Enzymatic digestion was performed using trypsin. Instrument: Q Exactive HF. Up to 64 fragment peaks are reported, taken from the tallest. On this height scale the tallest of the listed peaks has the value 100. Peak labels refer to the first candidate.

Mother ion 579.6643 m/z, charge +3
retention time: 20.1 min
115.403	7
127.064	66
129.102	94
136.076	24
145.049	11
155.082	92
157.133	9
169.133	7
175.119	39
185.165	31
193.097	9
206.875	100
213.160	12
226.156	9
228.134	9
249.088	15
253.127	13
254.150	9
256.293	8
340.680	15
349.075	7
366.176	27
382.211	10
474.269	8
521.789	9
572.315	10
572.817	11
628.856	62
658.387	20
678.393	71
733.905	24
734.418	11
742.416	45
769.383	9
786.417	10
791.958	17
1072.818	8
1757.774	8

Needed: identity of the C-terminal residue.
Arginine (R).

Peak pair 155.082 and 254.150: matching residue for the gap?
The two peaks differ by 99.068; this matches valine (V), residue mass 99.068.

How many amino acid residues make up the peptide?
Residue count: 16.

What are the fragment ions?
y(1) 175.12, y(7) 786.42, y(9)++ 521.79, y(10)++ 572.32, y(11)++ 628.86, y(12)++ 678.39, y(13)++ 742.42, y(14)++ 791.96, b(2) 155.08, b(3) 254.15, b(4) 382.21, y(7)-NH3 769.38, y(13)-NH3++ 733.91, a(3) 226.16, internal VL-CO 185.17, internal VL 213.16, internal VQ 228.13, y(10)++ 13C 572.82

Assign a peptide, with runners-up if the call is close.
  GPVQVLTKQPTEGRAR (99%)

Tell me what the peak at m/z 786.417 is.
For m/z 786.417, the assignment is y(7): the last 7 residues (PTEGRAR), charge 1+.

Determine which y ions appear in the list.
y1, y7, y9, y10, y11, y12, y13 and y14.